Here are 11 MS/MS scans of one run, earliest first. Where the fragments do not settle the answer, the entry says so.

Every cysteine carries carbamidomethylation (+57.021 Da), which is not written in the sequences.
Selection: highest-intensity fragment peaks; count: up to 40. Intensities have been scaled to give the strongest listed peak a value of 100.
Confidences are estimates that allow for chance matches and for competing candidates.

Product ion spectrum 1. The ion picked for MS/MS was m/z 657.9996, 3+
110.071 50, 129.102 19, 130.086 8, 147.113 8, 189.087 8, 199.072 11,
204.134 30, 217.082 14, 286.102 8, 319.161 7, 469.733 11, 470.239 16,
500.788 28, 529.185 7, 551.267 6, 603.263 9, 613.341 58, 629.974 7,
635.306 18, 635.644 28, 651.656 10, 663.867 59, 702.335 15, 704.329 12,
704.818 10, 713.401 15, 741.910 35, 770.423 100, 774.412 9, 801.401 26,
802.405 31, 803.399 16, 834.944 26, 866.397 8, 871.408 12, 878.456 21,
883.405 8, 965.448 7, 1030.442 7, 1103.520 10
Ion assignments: 500.788 (y9++) | 613.341 (y11++ +PQ) | 663.867 (y12++ +T) | 713.401 (y13++ +V) | 741.910 (y14++ +G) | 770.423 (y15++ +G) | 834.944 (y16++ +E) | 878.456 (y17++ +S) | 217.082 (b2+ +ES) | 199.072 (b2-H2O+) | 286.102 (b3-H2O+) | 529.185 (b6-H2O+) | 189.087 (a2+)
What it could be:
  ESSEGGVTPQPPPRPPSPR - 0.90
Matched intensity: 49%
Protein match: SH3 and multiple ankyrin repeat domains protein 1 (Shank1, D3YZU1)
Protein positions: 1370-1388

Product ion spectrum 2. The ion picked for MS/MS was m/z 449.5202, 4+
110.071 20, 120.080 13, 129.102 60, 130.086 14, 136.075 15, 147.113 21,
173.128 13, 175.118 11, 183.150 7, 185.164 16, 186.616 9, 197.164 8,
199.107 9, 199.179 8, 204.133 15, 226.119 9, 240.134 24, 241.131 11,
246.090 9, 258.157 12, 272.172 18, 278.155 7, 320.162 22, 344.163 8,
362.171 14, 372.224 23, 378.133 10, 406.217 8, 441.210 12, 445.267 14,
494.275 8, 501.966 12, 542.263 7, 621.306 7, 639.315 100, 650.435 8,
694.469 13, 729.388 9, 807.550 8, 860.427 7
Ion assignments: 147.113 (y1+ +K) | 204.133 (y2+ +G) | 372.224 (y4+ +PA) | 186.616 (y4++) | 729.388 (y7+ +NDK) | 860.427 (y8+ +M) | 129.102 (y1-H2O+) | 130.086 (y1-NH3+) | 445.267 (prec-NH3++++)
What it could be:
  KITRPLLLMNDKPAGK - 0.90
Matched intensity: 28%
Protein match: Copine-2 (Cpne2, P59108)
Protein positions: 126-141

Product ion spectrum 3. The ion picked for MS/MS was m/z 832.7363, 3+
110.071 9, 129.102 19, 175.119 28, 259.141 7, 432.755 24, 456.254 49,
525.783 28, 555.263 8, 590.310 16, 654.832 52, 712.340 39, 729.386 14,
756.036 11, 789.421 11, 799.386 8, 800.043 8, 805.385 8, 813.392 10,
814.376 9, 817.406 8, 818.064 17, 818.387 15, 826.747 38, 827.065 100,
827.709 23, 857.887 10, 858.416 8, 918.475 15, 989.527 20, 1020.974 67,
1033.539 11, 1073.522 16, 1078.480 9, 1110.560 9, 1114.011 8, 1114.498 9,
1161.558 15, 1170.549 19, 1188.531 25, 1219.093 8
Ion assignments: 175.119 (y1+ +R) | 432.755 (y7++) | 525.783 (y9++ +GE) | 590.310 (y10++ +E) | 654.832 (y11++ +E) | 712.340 (y12++ +D) | 1020.974 (y18++) | 1078.480 (y19++ +D) | 1114.011 (y20++ +A) | 1170.549 (y21++ +I) | 456.254 (b4+) | 729.386 (b7+ +SSV) | 1073.522 (b10+ +QTD) | 1188.531 (b11+ +D) | 1161.558 (b21++) | 259.141 (y2-NH3+) | 1033.539 (y9-NH3+) | 826.747 (prec-H2O+++) | 827.065 (prec-NH3+++)
What it could be:
  RIADSSVQTDDEEGEGRYLVTR - 0.99
Matched intensity: 70%
Protein match: Protein bassoon (Bsn, O88737)
Protein positions: 2587-2608

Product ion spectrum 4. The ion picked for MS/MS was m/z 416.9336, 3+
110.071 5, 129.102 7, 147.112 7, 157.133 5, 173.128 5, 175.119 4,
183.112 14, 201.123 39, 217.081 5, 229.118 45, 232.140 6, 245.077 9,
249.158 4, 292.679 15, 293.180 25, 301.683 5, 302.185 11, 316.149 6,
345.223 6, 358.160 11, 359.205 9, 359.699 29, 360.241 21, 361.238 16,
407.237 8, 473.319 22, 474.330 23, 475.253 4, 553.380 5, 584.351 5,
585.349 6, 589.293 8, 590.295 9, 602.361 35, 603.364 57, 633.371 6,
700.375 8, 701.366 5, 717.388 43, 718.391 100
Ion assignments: 175.119 (y1+ +R) | 553.380 (b5+) | 110.071 (imm. H)
What it could be:
  ARVLLLSHLAR - 0.60

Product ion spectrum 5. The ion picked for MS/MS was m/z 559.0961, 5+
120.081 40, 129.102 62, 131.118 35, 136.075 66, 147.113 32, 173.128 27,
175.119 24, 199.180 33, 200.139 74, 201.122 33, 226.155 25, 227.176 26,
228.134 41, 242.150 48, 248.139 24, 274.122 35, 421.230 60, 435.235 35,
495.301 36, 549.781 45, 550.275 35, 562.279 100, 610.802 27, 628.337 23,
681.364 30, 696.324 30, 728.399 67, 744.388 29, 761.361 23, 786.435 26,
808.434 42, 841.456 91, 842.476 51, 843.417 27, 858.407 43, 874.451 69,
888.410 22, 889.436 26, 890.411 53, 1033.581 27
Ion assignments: 175.119 (y1+ +R) | 435.235 (y3+ +PY) | 808.434 (y6+ +PLY) | 1033.581 (y8+ +PK) | 681.364 (y11++ +AEQ) | 786.435 (y13++ +PL) | 562.279 (b10++) | 610.802 (b11++ +P) | 136.075 (imm. Y)
What it could be:
  YIHKPTNPDGPPLAEQPKPLYPYR - 0.90
Matched intensity: 23%
Protein match: Centrosomal protein of 76 kDa (Cep76, Q0VEJ0)
Protein positions: 431-454

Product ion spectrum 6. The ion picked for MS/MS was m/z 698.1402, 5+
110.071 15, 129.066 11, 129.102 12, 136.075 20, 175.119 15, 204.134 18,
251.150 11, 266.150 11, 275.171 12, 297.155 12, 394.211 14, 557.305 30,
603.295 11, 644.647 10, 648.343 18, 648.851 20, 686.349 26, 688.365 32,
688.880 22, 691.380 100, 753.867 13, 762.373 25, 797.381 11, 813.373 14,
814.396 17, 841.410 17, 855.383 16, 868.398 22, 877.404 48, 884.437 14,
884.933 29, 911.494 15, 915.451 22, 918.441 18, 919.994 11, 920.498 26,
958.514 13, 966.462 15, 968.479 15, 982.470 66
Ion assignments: 204.134 (y2+ +GK) | 275.171 (y3+ +A) | 557.305 (y7+) | 686.349 (y8+ +E) | 915.451 (y10+ +TQ) | 762.373 (y16++) | 129.066 (b2+ +AG) | 297.155 (b4+ +PA) | 814.396 (b8+) | 877.404 (b16++) | 982.470 (b18++ +PL) | 129.102 (y1-H2O+) | 797.381 (y9-NH3+) | 753.867 (y16-NH3++) | 868.398 (b16-H2O++) | 266.150 (internal PPA) | 394.211 (internal PPAQ) | 110.071 (imm. H)
What it could be:
  AGPAWMVTRTEGHEETPLPPAQSQTQEGGPAAGK - 0.90
Matched intensity: 45%
Protein match: Microtubule-associated protein 6 (Map6, Q7TSJ2)
Protein positions: 331-364

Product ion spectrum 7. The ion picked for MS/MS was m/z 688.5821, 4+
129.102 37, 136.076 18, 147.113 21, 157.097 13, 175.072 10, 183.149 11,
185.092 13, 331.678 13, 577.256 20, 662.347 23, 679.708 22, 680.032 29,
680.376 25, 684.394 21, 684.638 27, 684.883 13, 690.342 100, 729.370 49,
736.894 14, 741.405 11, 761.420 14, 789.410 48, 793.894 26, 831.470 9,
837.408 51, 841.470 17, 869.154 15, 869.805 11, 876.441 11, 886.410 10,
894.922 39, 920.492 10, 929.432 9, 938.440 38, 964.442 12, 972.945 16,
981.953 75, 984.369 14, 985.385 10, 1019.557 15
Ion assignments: 147.113 (y1+ +K) | 729.370 (y12++) | 793.894 (y13++ +E) | 837.408 (y14++ +S) | 894.922 (y15++ +D) | 938.440 (y16++ +S) | 981.953 (y17++ +S) | 577.256 (b5+) | 690.342 (b6+ +L) | 789.410 (b7+ +V) | 876.441 (b8+ +S) | 129.102 (y1-H2O+) | 886.410 (y15-NH3++) | 929.432 (y16-H2O++) | 972.945 (y17-H2O++) | 662.347 (a6+) | 761.420 (a7+) | 175.072 (internal SS)
What it could be:
  MRAMSLVSSDSEGEQNELRNLQEK - 0.90
Matched intensity: 64%

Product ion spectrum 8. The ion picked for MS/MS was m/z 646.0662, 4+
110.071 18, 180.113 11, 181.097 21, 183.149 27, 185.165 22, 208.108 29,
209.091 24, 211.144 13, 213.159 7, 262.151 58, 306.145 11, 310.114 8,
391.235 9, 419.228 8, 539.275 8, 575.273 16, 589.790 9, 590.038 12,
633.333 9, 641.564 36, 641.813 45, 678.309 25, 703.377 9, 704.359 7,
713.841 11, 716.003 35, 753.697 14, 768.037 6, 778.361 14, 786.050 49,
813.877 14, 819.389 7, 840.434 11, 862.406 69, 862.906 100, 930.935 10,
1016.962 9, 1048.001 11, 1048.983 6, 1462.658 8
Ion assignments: 262.151 (y2+ +SR) | 539.275 (y10++) | 713.841 (y13++ +YGE) | 778.361 (y14++ +E) | 813.877 (y15++ +A) | 862.406 (y16++ +P) | 575.273 (y16+++) | 930.935 (y17++ +H) | 1016.962 (y19++ +GD) | 678.309 (y19+++) | 716.003 (y20+++ +L) | 753.697 (y21+++ +L) | 786.050 (y22+++ +P) | 589.790 (y22++++) | 208.108 (b2-H2O+) | 209.091 (b2-NH3+) | 306.145 (b3-NH3+) | 419.228 (b4-NH3+) | 703.377 (b7-H2O+) | 704.359 (b7-NH3+) | 840.434 (b8-H2O+) | 641.564 (prec-H2O++++) | 641.813 (prec-NH3++++) | 183.149 (internal PL-CO) | 211.144 (internal PL) | 310.114 (internal GDH) | 633.333 (internal PLLGDH) | 110.071 (imm. H) | 590.038 (y22++++ isotope) | 862.906 (y16++ isotope)
What it could be:
  QPPLLGDHPAEYGEGRGFPSVDSR - 0.90
Matched intensity: 87%
Protein match: Heterogeneous nuclear ribonucleoprotein L (Hnrnpl, G5E924)
Protein positions: 295-318

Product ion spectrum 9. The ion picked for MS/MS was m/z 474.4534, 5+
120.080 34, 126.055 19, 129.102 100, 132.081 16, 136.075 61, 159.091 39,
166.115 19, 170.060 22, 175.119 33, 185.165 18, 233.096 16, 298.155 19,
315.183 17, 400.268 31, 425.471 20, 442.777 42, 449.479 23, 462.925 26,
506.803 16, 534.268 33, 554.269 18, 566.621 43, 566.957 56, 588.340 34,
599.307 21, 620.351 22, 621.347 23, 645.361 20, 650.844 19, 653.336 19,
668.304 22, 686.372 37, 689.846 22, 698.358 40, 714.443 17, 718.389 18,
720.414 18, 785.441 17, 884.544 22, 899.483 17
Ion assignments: 400.268 (y3+ +PRK) | 714.443 (y5+ +WK) | 884.544 (y7+ +GI) | 442.777 (y7++) | 506.803 (y8++ +Q) | 588.340 (y9++ +Y) | 645.361 (y10++ +N) | 462.925 (y11+++ +P) | 315.183 (b2+ +WK) | 129.102 (y1-H2O+) | 298.155 (b2-NH3+) | 554.269 (internal PPMID) | 136.075 (imm. Y) | 159.091 (imm. W)
What it could be:
  WKPPMIDNPNYQGIWKPRK - 0.90
Matched intensity: 42%
Protein match: Calnexin (Canx, P35564)
Protein positions: 384-402

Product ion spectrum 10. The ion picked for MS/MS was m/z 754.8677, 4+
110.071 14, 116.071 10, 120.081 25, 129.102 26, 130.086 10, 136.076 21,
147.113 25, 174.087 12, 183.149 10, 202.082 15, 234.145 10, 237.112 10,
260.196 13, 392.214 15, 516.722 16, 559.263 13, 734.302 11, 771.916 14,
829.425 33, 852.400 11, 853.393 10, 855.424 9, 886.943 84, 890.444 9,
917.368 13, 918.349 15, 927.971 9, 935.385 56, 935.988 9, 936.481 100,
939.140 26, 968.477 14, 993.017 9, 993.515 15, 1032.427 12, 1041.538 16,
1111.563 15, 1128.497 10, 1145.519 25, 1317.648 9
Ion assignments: 147.113 (y1+ +K) | 260.196 (y2+ +L) | 771.916 (y14++) | 829.425 (y15++ +D) | 886.943 (y16++ +D) | 936.481 (y17++ +V) | 993.017 (y18++ +L) | 1041.538 (y19++ +P) | 939.140 (y25+++) | 202.082 (b2+ +NS) | 935.385 (b8+) | 1032.427 (b9+ +P) | 516.722 (b9++) | 1145.519 (b10+ +L) | 129.102 (y1-H2O+) | 130.086 (y1-NH3+) | 927.971 (y17-NH3++) | 917.368 (b8-H2O+) | 918.349 (b8-NH3+) | 1128.497 (b10-NH3+) | 174.087 (a2+) | 120.081 (imm. F) | 993.515 (y18++ isotope)
What it could be:
  NSFERGEDPLVDDQNERDINSVAGVLK - 0.90
Matched intensity: 74%

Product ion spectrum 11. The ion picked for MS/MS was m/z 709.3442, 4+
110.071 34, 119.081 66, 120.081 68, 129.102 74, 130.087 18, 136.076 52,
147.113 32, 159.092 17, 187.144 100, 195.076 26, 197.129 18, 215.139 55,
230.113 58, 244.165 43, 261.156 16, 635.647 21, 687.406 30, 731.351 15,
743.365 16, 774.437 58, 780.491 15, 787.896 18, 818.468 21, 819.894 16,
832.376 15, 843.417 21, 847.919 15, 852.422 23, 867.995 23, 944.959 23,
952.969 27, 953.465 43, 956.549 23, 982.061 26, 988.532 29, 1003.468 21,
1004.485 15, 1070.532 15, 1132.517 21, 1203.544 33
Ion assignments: 147.113 (y1+ +K) | 261.156 (y2+ +N) | 731.351 (y12++) | 787.896 (y13++ +L) | 944.959 (y16++ +GEQ) | 215.139 (b2+ +TL) | 1003.468 (b9+) | 1132.517 (b10+ +E) | 129.102 (y1-H2O+) | 130.087 (y1-NH3+) | 843.417 (y14-NH3++) | 197.129 (b2-H2O+) | 187.144 (a2+)
What it could be:
  TLVM[Oxidation]LDEQGEQLERIEEGMDQINK - 0.90
Matched intensity: 34%
Protein match: Synaptosomal-associated protein 25 (SNAP25, P60880)
Protein positions: 46-69

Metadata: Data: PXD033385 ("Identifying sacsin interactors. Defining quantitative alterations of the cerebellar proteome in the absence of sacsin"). Species in the dataset: Homo sapiens and Mus musculus. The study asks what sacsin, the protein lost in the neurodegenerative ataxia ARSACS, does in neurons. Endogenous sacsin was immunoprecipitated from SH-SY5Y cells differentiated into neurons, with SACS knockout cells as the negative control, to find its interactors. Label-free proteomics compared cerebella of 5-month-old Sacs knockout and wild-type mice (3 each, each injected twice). Recorded for this sample: strain: C57BL/6; material: cerebellum; genotype: wild type; extract: whole tissue lysate (8 M urea); method: Orbitrap Exploris 480. The enzyme used for digestion was trypsin. Fragmentation by HCD.